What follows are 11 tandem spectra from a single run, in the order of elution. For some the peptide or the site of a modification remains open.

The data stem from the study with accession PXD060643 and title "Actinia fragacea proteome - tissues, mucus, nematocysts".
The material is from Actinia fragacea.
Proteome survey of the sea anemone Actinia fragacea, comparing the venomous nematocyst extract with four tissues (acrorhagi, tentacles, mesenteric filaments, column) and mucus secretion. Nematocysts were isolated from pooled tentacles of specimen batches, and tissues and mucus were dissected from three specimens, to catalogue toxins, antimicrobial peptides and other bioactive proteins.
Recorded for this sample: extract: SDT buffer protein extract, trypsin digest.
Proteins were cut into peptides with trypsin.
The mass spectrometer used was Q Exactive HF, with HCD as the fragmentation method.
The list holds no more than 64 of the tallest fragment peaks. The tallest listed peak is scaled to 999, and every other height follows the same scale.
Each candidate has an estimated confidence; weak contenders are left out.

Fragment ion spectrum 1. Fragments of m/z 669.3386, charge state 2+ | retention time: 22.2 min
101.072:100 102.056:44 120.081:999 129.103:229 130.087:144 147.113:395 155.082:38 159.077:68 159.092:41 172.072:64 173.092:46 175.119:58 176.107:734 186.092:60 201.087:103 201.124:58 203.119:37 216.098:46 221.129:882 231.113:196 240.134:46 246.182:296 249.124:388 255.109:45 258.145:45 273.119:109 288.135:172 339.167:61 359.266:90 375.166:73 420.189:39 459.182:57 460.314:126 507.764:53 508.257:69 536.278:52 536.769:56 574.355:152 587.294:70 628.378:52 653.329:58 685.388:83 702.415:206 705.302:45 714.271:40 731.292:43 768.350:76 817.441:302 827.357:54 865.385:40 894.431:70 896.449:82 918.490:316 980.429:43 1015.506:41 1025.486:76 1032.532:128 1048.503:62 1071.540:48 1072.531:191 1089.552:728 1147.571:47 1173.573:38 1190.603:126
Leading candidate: FTGNTDQNTIVK
Assignment confidence: 99%
Lower-ranked matches: none
Chemical formula: C57H92N16O21 | Calculated monoisotopic mass: 1336.6623 Da
Annotated peaks:
101.072 100 immonium Q
102.056 44 n/a
120.081 999 immonium F
129.103 229 y1-H2O
130.087 144 y1-NH3
147.113 395 y1
155.082 38 n/a
159.077 68 int TG
159.092 41 n/a
172.072 64 int GN
173.092 46 n/a
175.119 58 n/a
176.107 734 n/a
186.092 60 n/a
201.087 103 n/a
201.124 58 n/a
203.119 37 n/a
216.098 46 int NT
221.129 882 a2
231.113 196 b2-H2O
240.134 46 n/a
246.182 296 y2
249.124 388 b2
255.109 45 int TGN-H2O
258.145 45 n/a
273.119 109 int TGN
288.135 172 b3-H2O
339.167 61 n/a
359.266 90 y3
375.166 73 n/a
420.189 39 b4
459.182 57 int NTDQ
460.314 126 y4
507.764 53 y9-H2O²⁺
508.257 69 y9-NH3²⁺
536.278 52 y10-H2O²⁺
536.769 56 y10-NH3²⁺
574.355 152 y5
587.294 70 y11-NH3²⁺
628.378 52 n/a
653.329 58 n/a
685.388 83 y6-NH3
702.415 206 y6
705.302 45 n/a
714.271 40 n/a
731.292 43 n/a
768.350 76 n/a
817.441 302 y7
827.357 54 n/a
865.385 40 n/a
894.431 70 n/a
896.449 82 n/a
918.490 316 y8
980.429 43 n/a
1015.506 41 y9-NH3
1025.486 76 n/a
1032.532 128 y9
1048.503 62 n/a
1071.540 48 y10-H2O
1072.531 191 y10-NH3
1089.552 728 y10
1147.571 47 n/a
1173.573 38 n/a
1190.603 126 y11

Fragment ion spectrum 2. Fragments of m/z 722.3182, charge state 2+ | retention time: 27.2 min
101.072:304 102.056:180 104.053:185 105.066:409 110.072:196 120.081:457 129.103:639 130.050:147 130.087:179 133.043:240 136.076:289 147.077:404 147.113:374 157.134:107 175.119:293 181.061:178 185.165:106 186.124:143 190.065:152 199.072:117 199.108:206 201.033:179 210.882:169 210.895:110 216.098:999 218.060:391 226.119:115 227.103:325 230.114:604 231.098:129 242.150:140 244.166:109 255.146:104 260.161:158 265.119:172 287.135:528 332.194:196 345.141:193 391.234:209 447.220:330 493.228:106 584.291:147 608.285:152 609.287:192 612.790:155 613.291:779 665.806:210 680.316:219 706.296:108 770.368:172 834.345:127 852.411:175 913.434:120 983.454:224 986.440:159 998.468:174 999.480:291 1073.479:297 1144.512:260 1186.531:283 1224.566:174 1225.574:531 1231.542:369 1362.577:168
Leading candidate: GC[Carbamidomethyl]PEFKDGC[Carbamidomethyl]PFK as its M+2 isotope
Assignment confidence: 70%
Lower-ranked matches: none
Annotated peaks:
101.072 304 n/a
102.056 180 immonium E
104.053 185 n/a
105.066 409 n/a
110.072 196 n/a
120.081 457 immonium F
129.103 639 y1-H2O
130.050 147 n/a
130.087 179 y1-NH3
133.043 240 immonium C(cam)
136.076 289 n/a
147.077 404 n/a
147.113 374 y1
157.134 107 n/a
175.119 293 n/a
181.061 178 n/a
185.165 106 n/a
186.124 143 n/a
190.065 152 a2
199.072 117 n/a
199.108 206 n/a
201.033 179 n/a
210.882 169 n/a
210.895 110 n/a
216.098 999 n/a
218.060 391 b2
226.119 115 n/a
227.103 325 n/a
230.114 604 n/a
231.098 129 n/a
242.150 140 n/a
244.166 109 n/a
255.146 104 n/a
260.161 158 n/a
265.119 172 n/a
287.135 528 n/a
332.194 196 n/a
345.141 193 n/a
391.234 209 y3
447.220 330 n/a
493.228 106 n/a
584.291 147 n/a
608.285 152 y5
609.287 192 y5 13C
612.790 155 y10²⁺
613.291 779 y10²⁺ 13C
665.806 210 n/a
680.316 219 n/a
706.296 108 n/a
770.368 172 n/a
834.345 127 b7
852.411 175 n/a
913.434 120 n/a
983.454 224 n/a
986.440 159 n/a
998.468 174 y8
999.480 291 y8 13C
1073.479 297 n/a
1144.512 260 n/a
1186.531 283 n/a
1224.566 174 y10
1225.574 531 y10 13C
1231.542 369 n/a
1362.577 168 n/a

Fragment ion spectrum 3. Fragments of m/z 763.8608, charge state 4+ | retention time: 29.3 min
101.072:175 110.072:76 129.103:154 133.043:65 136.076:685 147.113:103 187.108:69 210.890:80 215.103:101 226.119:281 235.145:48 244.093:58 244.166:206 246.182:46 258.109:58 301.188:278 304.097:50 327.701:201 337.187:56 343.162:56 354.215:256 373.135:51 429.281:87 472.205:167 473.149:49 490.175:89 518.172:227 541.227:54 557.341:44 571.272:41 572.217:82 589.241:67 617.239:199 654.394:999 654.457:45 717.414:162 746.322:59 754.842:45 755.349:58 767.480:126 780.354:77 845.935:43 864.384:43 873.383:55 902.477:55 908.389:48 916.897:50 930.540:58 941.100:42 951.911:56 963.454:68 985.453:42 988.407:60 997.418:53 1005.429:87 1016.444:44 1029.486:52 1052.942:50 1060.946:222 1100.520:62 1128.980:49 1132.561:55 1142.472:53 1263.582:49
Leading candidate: VDQEVSVKDNDDHTYSC[Carbamidomethyl]QYLPQKPGK as its M+2 isotope
Assignment confidence: 98%
Lower-ranked matches: none
Chemical formula: C130H200N36O47S | Calculated monoisotopic mass: 3049.4087 Da
Annotated peaks:
101.072 175 immonium Q
110.072 76 immonium H
129.103 154 y1-H2O
133.043 65 immonium C(cam)
136.076 685 immonium Y
147.113 103 y1
187.108 69 a2
210.890 80 n/a
215.103 101 b2
226.119 281 int PQ
235.145 48 n/a
244.093 58 int DQ
244.166 206 n/a
246.182 46 n/a
258.109 58 int QE
301.188 278 y3
304.097 50 n/a
327.701 201 y6²⁺
337.187 56 n/a
343.162 56 b3
354.215 256 int PQK
373.135 51 int DQE
429.281 87 y4
472.205 167 b4
473.149 49 n/a
490.175 89 n/a
518.172 227 n/a
541.227 54 n/a
557.341 44 y5
571.272 41 b5
572.217 82 n/a
589.241 67 n/a
617.239 199 n/a
654.394 999 y6
654.457 45 n/a
717.414 162 n/a
746.322 59 n/a
754.842 45 n/a
755.349 58 n/a
767.480 126 y7
780.354 77 n/a
845.935 43 n/a
864.384 43 b15-H2O²⁺
873.383 55 b15²⁺
902.477 55 n/a
908.389 48 b16-NH3²⁺
916.897 50 b16²⁺
930.540 58 y8
941.100 42 n/a
951.911 56 n/a
963.454 68 n/a
985.453 42 n/a
988.407 60 b17-NH3²⁺
997.418 53 n/a
1005.429 87 n/a
1016.444 44 n/a
1029.486 52 n/a
1052.942 50 n/a
1060.946 222 b18²⁺
1100.520 62 n/a
1128.980 49 n/a
1132.561 55 n/a
1142.472 53 b19²⁺
1263.582 49 n/a

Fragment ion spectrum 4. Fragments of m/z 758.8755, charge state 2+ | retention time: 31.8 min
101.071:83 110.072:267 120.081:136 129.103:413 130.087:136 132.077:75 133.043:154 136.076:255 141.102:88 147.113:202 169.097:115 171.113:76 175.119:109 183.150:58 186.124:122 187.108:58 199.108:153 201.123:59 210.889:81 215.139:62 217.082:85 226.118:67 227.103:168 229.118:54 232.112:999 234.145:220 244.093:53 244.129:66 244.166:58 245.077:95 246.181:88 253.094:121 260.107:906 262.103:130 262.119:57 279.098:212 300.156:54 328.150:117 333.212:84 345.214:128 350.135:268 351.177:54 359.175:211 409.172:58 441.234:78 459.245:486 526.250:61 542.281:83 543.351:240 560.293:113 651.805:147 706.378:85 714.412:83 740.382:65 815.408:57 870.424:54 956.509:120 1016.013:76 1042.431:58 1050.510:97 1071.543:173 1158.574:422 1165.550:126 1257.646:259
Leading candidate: C[Carbamidomethyl]VVSN[Deamidated]NQGNPLVSK
Assignment confidence: 95%
Lower-ranked matches: none
Chemical formula: C62H105N19O23S | Calculated monoisotopic mass: 1515.7351 Da
Annotated peaks:
101.071 83 immonium Q
110.072 267 n/a
120.081 136 n/a
129.103 413 y1-H2O
130.087 136 y1-NH3
132.077 75 n/a
133.043 154 a1
136.076 255 n/a
141.102 88 n/a
147.113 202 y1
169.097 115 int VS-H2O
171.113 76 n/a
175.119 109 n/a
183.150 58 n/a
186.124 122 n/a
187.108 58 int VS
199.108 153 n/a
201.123 59 n/a
210.889 81 n/a
215.139 62 n/a
217.082 85 n/a
226.118 67 n/a
227.103 168 n/a
229.118 54 n/a
232.112 999 a2
234.145 220 y2
244.093 53 n/a
244.129 66 n/a
244.166 58 n/a
245.077 95 n/a
246.181 88 n/a
253.094 121 n/a
260.107 906 b2
262.103 130 n/a
262.119 57 n/a
279.098 212 n/a
300.156 54 n/a
328.150 117 n/a
333.212 84 y3
345.214 128 n/a
350.135 268 n/a
351.177 54 n/a
359.175 211 b3
409.172 58 n/a
441.234 78 n/a
459.245 486 n/a
526.250 61 n/a
542.281 83 n/a
543.351 240 y5
560.293 113 n/a
651.805 147 n/a
706.378 85 n/a
714.412 83 y7
740.382 65 n/a
815.408 57 n/a
870.424 54 n/a
956.509 120 y9
1016.013 76 n/a
1042.431 58 n/a
1050.510 97 n/a
1071.543 173 y10
1158.574 422 y11
1165.550 126 n/a
1257.646 259 y12

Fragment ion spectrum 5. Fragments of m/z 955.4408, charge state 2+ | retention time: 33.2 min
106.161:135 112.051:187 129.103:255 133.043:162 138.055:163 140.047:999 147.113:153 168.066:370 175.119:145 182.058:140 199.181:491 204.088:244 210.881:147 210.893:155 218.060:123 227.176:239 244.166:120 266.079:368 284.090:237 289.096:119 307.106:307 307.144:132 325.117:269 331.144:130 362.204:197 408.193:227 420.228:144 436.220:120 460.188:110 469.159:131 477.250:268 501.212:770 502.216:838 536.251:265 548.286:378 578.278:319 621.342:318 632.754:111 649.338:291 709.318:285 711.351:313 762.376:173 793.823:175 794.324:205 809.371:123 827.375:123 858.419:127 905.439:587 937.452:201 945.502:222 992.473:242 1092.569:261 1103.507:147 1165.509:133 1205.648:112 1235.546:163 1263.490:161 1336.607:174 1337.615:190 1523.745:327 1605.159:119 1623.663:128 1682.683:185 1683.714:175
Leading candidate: IIGC[Carbamidomethyl]ETDQSPVMSESQK as its M+1 isotope
Assignment confidence: 99%
Lower-ranked matches: none
Chemical formula: C77H129N21O31S2 | Calculated monoisotopic mass: 1907.8605 Da
Annotated peaks:
106.161 135 n/a
112.051 187 n/a
129.103 255 y1-H2O
133.043 162 immonium C(cam)
138.055 163 n/a
140.047 999 n/a
147.113 153 y1
168.066 370 n/a
175.119 145 n/a
182.058 140 n/a
199.181 491 a2
204.088 244 n/a
210.881 147 n/a
210.893 155 n/a
218.060 123 n/a
227.176 239 b2
244.166 120 n/a
266.079 368 n/a
284.090 237 n/a
289.096 119 n/a
307.106 307 n/a
307.144 132 n/a
325.117 269 n/a
331.144 130 int IGC[Carbamidomethyl]
362.204 197 y3
408.193 227 n/a
420.228 144 n/a
436.220 120 n/a
460.188 110 int IGC[Carbamidomethyl]E
469.159 131 n/a
477.250 268 n/a
501.212 770 n/a
502.216 838 n/a
536.251 265 n/a
548.286 378 n/a
578.278 319 y5
621.342 318 n/a
632.754 111 n/a
649.338 291 n/a
709.318 285 y6
711.351 313 n/a
762.376 173 n/a
793.823 175 n/a
794.324 205 n/a
809.371 123 n/a
827.375 123 n/a
858.419 127 n/a
905.439 587 y8
937.452 201 n/a
945.502 222 n/a
992.473 242 y9
1092.569 261 n/a
1103.507 147 y10-NH3
1165.509 133 n/a
1205.648 112 n/a
1235.546 163 y11
1263.490 161 n/a
1336.607 174 y12
1337.615 190 y12 13C
1523.745 327 n/a
1605.159 119 n/a
1623.663 128 n/a
1682.683 185 n/a
1683.714 175 n/a

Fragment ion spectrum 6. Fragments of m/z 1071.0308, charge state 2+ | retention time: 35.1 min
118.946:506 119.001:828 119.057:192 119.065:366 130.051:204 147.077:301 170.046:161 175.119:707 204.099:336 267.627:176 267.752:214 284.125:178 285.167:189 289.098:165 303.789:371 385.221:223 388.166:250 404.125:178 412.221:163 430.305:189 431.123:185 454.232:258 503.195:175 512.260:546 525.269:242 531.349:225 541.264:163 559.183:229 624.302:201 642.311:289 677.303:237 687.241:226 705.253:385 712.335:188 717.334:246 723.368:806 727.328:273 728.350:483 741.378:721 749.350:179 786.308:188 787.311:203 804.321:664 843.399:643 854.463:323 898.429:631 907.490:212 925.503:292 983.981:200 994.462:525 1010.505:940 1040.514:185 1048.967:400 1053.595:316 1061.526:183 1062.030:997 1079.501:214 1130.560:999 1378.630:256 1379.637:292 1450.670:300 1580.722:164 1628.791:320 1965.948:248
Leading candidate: LRDLQQNFDAQVAEHAER as its M+1 isotope
Assignment confidence: 70%
Lower-ranked matches: none
Annotated peaks:
118.946 506 n/a
119.001 828 n/a
119.057 192 n/a
119.065 366 n/a
130.051 204 n/a
147.077 301 n/a
170.046 161 n/a
175.119 707 y1
204.099 336 n/a
267.627 176 n/a
267.752 214 n/a
284.125 178 n/a
285.167 189 n/a
289.098 165 n/a
303.789 371 n/a
385.221 223 b3
388.166 250 n/a
404.125 178 n/a
412.221 163 n/a
430.305 189 n/a
431.123 185 n/a
454.232 258 n/a
503.195 175 n/a
512.260 546 y4
525.269 242 n/a
531.349 225 n/a
541.264 163 n/a
559.183 229 n/a
624.302 201 n/a
642.311 289 n/a
677.303 237 n/a
687.241 226 n/a
705.253 385 n/a
712.335 188 y6
717.334 246 n/a
723.368 806 n/a
727.328 273 n/a
728.350 483 n/a
741.378 721 b13-H2O²⁺
749.350 179 n/a
786.308 188 n/a
787.311 203 n/a
804.321 664 n/a
843.399 643 n/a
854.463 323 n/a
898.429 631 n/a
907.490 212 n/a
925.503 292 n/a
983.981 200 n/a
994.462 525 n/a
1010.505 940 y9
1040.514 185 n/a
1048.967 400 n/a
1053.595 316 n/a
1061.526 183 precursor-H2O²⁺
1062.030 997 precursor-H2O²⁺ 13C
1079.501 214 n/a
1130.560 999 b9
1378.630 256 n/a
1379.637 292 n/a
1450.670 300 n/a
1580.722 164 n/a
1628.791 320 n/a
1965.948 248 b17

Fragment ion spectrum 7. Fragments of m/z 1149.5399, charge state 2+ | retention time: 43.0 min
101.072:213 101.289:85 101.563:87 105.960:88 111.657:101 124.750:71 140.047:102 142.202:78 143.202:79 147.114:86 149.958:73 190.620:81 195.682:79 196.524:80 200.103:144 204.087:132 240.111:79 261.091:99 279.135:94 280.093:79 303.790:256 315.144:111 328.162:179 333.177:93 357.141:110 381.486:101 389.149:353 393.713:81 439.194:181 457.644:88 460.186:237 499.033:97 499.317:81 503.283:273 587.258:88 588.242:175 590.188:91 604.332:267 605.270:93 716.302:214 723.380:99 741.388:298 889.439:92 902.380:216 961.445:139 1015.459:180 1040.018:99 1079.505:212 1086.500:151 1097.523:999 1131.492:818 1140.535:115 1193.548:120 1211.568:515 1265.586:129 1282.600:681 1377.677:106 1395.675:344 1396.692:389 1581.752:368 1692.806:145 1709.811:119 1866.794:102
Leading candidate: MEQAQQWLANPSGDHTGLGEK as its M+1 isotope
Assignment confidence: 99%
Lower-ranked matches: none
Chemical formula: C97H149N29O34S | Calculated monoisotopic mass: 2296.0542 Da
Annotated peaks:
101.072 213 immonium Q
101.289 85 n/a
101.563 87 n/a
105.960 88 n/a
111.657 101 n/a
124.750 71 n/a
140.047 102 n/a
142.202 78 n/a
143.202 79 n/a
147.114 86 y1
149.958 73 n/a
190.620 81 n/a
195.682 79 n/a
196.524 80 n/a
200.103 144 int QA
204.087 132 n/a
240.111 79 n/a
261.091 99 b2
279.135 94 n/a
280.093 79 n/a
303.790 256 n/a
315.144 111 int QW
328.162 179 int QAQ
333.177 93 y3
357.141 110 int PSGD
381.486 101 n/a
389.149 353 b3
393.713 81 n/a
439.194 181 n/a
457.644 88 n/a
460.186 237 b4
499.033 97 n/a
499.317 81 n/a
503.283 273 y5
587.258 88 n/a
588.242 175 b5
590.188 91 n/a
604.332 267 y6
605.270 93 n/a
716.302 214 b6
723.380 99 y7-H2O
741.388 298 y7
889.439 92 n/a
902.380 216 b7
961.445 139 n/a
1015.459 180 b8
1040.018 99 n/a
1079.505 212 y11-H2O
1086.500 151 b9
1097.523 999 y11
1131.492 818 n/a
1140.535 115 precursor-NH3²⁺
1193.548 120 y12-H2O
1211.568 515 y12
1265.586 129 y13-NH3
1282.600 681 y13
1377.677 106 y14-H2O
1395.675 344 y14
1396.692 389 n/a
1581.752 368 y15
1692.806 145 y16-NH3
1709.811 119 y16
1866.794 102 n/a

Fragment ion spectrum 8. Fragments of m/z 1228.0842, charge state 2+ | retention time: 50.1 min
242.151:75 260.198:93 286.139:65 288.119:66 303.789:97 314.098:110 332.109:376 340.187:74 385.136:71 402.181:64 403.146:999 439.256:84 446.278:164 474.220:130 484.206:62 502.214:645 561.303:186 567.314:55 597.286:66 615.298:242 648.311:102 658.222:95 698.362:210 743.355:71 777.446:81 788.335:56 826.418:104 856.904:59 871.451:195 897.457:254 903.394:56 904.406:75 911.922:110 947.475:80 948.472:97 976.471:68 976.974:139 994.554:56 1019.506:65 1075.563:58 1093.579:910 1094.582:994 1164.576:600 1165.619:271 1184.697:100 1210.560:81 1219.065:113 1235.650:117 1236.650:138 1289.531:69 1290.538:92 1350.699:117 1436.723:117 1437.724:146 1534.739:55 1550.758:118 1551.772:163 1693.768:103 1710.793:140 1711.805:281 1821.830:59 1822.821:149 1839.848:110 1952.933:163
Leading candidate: DTDAVLQC[Carbamidomethyl]NSN[Deamidated]AAPVAQHDWLK as its M+1 isotope
Assignment confidence: 75%
Lower-ranked matches: DTDAVLQC[Carbamidomethyl]N[Deamidated]SNAAPVAQHDWLK as its M+1 isotope, probability 10%
Annotated peaks under the best match:
242.151 75 int LQ
260.198 93 y2
286.139 65 int DAV
288.119 66 int TDA
303.789 97 n/a
314.098 110 b3-H2O
332.109 376 b3
340.187 74 n/a
385.136 71 b4-H2O
402.181 64 int LQC[Carbamidomethyl]
403.146 999 b4
439.256 84 n/a
446.278 164 y3
474.220 130 a5
484.206 62 b5-H2O
502.214 645 b5
561.303 186 y4
567.314 55 n/a
597.286 66 b6-H2O
615.298 242 b6
648.311 102 int PVAQHD
658.222 95 n/a
698.362 210 y5
743.355 71 b7
777.446 81 n/a
788.335 56 n/a
826.418 104 y6
856.904 59 n/a
871.451 195 n/a
897.457 254 y7
903.394 56 b8
904.406 75 b8 13C
911.922 110 y16-NH3²⁺
947.475 80 n/a
948.472 97 n/a
976.471 68 n/a
976.974 139 y17²⁺
994.554 56 n/a
1019.506 65 n/a
1075.563 58 y9-H2O
1093.579 910 y9
1094.582 994 y9 13C
1164.576 600 n/a
1165.619 271 n/a
1184.697 100 n/a
1210.560 81 n/a
1219.065 113 precursor-NH3²⁺
1235.650 117 y11
1236.650 138 y11 13C
1289.531 69 n/a
1290.538 92 b12
1350.699 117 y12
1436.723 117 n/a
1437.724 146 y13
1534.739 55 y14-NH3
1550.758 118 n/a
1551.772 163 y14
1693.768 103 y15-H2O
1710.793 140 n/a
1711.805 281 y15
1821.830 59 y16-H2O
1822.821 149 y16-NH3
1839.848 110 y16
1952.933 163 y17

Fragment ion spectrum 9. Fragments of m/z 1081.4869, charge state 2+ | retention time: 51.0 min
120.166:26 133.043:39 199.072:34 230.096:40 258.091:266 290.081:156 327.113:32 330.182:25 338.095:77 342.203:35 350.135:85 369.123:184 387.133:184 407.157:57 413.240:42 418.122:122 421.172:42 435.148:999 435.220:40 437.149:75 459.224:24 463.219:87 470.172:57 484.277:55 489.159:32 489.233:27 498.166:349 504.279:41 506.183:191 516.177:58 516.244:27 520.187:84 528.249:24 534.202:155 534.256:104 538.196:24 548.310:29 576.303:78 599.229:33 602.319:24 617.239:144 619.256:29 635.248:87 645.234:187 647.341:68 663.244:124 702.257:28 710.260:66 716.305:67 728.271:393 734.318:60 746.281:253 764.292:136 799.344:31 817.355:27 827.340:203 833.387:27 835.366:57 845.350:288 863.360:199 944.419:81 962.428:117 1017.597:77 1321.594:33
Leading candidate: TPM[Oxidation]EFFAGNEVEADAADTTK as its M+2 isotope
Assignment confidence: 50%
Lower-ranked matches: TP[Oxidation]MEFFAGNEVEADAADTTK as its M+2 isotope, probability 5%
Annotated peaks under the best match:
120.166 26 n/a
133.043 39 n/a
199.072 34 n/a
230.096 40 n/a
258.091 266 n/a
290.081 156 n/a
327.113 32 n/a
330.182 25 n/a
338.095 77 n/a
342.203 35 n/a
350.135 85 n/a
369.123 184 n/a
387.133 184 n/a
407.157 57 n/a
413.240 42 n/a
418.122 122 n/a
421.172 42 n/a
435.148 999 n/a
435.220 40 n/a
437.149 75 n/a
459.224 24 n/a
463.219 87 n/a
470.172 57 n/a
484.277 55 n/a
489.159 32 n/a
489.233 27 n/a
498.166 349 n/a
504.279 41 n/a
506.183 191 n/a
516.177 58 n/a
516.244 27 n/a
520.187 84 n/a
528.249 24 n/a
534.202 155 n/a
534.256 104 n/a
538.196 24 n/a
548.310 29 n/a
576.303 78 n/a
599.229 33 n/a
602.319 24 n/a
617.239 144 n/a
619.256 29 n/a
635.248 87 n/a
645.234 187 n/a
647.341 68 n/a
663.244 124 n/a
702.257 28 n/a
710.260 66 n/a
716.305 67 n/a
728.271 393 n/a
734.318 60 n/a
746.281 253 n/a
764.292 136 n/a
799.344 31 n/a
817.355 27 n/a
827.340 203 n/a
833.387 27 b8-CH4SO
835.366 57 n/a
845.350 288 n/a
863.360 199 n/a
944.419 81 n/a
962.428 117 n/a
1017.597 77 n/a
1321.594 33 n/a

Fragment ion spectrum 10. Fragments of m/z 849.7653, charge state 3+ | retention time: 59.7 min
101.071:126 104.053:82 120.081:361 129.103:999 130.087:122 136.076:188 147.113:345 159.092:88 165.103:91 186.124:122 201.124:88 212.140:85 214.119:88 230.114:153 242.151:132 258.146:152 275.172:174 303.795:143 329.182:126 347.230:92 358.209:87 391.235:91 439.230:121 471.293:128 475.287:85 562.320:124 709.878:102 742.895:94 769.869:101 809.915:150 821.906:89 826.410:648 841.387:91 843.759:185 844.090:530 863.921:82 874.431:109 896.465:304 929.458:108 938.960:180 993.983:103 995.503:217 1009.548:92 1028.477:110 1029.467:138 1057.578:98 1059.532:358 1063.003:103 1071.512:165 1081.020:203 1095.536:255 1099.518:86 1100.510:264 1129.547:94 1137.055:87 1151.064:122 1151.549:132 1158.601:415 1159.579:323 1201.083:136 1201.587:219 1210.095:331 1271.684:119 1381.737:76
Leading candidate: unknown

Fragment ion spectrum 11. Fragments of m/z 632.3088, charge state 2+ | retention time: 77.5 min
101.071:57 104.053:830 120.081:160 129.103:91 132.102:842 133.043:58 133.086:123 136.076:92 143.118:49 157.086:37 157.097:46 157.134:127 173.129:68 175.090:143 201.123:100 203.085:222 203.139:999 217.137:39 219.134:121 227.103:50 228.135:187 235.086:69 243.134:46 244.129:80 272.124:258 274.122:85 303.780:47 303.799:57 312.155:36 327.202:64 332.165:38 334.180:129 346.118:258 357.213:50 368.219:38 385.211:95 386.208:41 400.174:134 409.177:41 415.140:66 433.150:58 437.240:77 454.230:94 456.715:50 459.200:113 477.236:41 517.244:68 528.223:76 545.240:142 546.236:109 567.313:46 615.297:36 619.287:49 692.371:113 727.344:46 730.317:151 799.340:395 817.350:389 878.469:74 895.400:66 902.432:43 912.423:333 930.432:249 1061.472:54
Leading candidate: DGVLC[Carbamidomethyl]GQSLMAL
Assignment confidence: 99%
Lower-ranked matches: none
Chemical formula: C52H90N14O18S2 | Calculated monoisotopic mass: 1262.5999 Da
Annotated peaks:
101.071 57 immonium Q
104.053 830 immonium M
120.081 160 n/a
129.103 91 int GV-CO
132.102 842 y1
133.043 58 immonium C(cam)
133.086 123 n/a
136.076 92 n/a
143.118 49 n/a
157.086 37 n/a
157.097 46 int GV
157.134 127 n/a
173.129 68 int SL-CO
175.090 143 int MA-CO
201.123 100 int SL
203.085 222 int MA
203.139 999 y2
217.137 39 n/a
219.134 121 n/a
227.103 50 n/a
228.135 187 n/a
235.086 69 n/a
243.134 46 n/a
244.129 80 a3
272.124 258 b3
274.122 85 int LC[Carbamidomethyl]
303.780 47 n/a
303.799 57 n/a
312.155 36 n/a
327.202 64 n/a
332.165 38 int SLM
334.180 129 y3
346.118 258 int C[Carbamidomethyl]GQ
357.213 50 a4
368.219 38 n/a
385.211 95 b4
386.208 41 n/a
400.174 134 n/a
409.177 41 n/a
415.140 66 n/a
433.150 58 int C[Carbamidomethyl]GQS
437.240 77 n/a
454.230 94 n/a
456.715 50 n/a
459.200 113 int LC[Carbamidomethyl]GQ
477.236 41 n/a
517.244 68 a5
528.223 76 n/a
545.240 142 b5
546.236 109 n/a
567.313 46 n/a
615.297 36 n/a
619.287 49 n/a
692.371 113 n/a
727.344 46 n/a
730.317 151 b7
799.340 395 b8-H2O
817.350 389 b8
878.469 74 n/a
895.400 66 n/a
902.432 43 n/a
912.423 333 b9-H2O
930.432 249 b9
1061.472 54 b10